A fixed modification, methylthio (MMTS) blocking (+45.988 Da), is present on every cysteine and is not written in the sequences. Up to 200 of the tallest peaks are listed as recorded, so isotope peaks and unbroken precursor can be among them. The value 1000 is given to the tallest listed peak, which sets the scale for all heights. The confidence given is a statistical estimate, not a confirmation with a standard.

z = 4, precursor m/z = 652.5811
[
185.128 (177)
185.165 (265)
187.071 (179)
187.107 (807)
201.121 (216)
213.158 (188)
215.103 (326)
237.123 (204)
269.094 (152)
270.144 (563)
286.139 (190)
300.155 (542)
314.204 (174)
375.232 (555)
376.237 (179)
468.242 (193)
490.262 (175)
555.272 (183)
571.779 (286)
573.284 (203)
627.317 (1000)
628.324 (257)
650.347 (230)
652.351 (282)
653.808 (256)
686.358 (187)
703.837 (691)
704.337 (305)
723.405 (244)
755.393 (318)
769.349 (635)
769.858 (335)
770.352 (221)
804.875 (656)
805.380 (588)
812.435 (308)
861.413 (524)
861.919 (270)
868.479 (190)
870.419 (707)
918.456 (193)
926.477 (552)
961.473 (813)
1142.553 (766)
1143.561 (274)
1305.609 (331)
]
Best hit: SSLADVLSILAMTYSENGKHDSLR [very strong, 99%]
Chemical formula: C111H183N31O39S
Error: -2.2 ppm
Matched intensity: 82%
Bond coverage: 13 of 23
From protein: 26S proteasome regulatory subunit RPN1 (RPN1, P38764)
Position in protein: 113-136
Organism: Saccharomyces cerevisiae
Order not fixed by the main ion series: S1-V6, S8-I9, S15-E16, G18-K19, S22-R24
Marked peaks:
y3 375.232
y4 490.262
y5 627.317
y7 812.435
y8 926.477
y10 1142.553
y10(2+) 571.779
y11 1305.609
y12(2+) 703.837
y13(2+) 769.349
y14(2+) 804.875
y15(2+) 861.413
y17(2+) 961.473
b6 573.284
y4-NH3(2+) 237.123
b3-H2O 270.144
b6-H2O 555.272
b8-H2O 755.393
b9-H2O 868.479
int(LA) 185.128
int(VL-CO) 185.165
int(AD) 187.071
int(DV-CO) 187.107
int(SL) 201.121
int(VL) 213.158
int(DV) 215.103
int(ADV) 286.139
int(LAD) 300.155
int(LSI) 314.204
y3 M+1 376.237
y5 M+1 628.324
y12(2+) M+1 704.337
y14(2+) M+1 805.380
y15(2+) M+1 861.919
y10 M+1 1143.561

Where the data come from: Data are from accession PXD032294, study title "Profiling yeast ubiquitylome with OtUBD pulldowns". The sample was obtained from Saccharomyces cerevisiae. Experimental condition: material: whole cell lysate, affinity pulldown eluate; medium: YPD; time: mid-exponential phase. Proteolysis was carried out with trypsin. The peptides were measured on Q Exactive.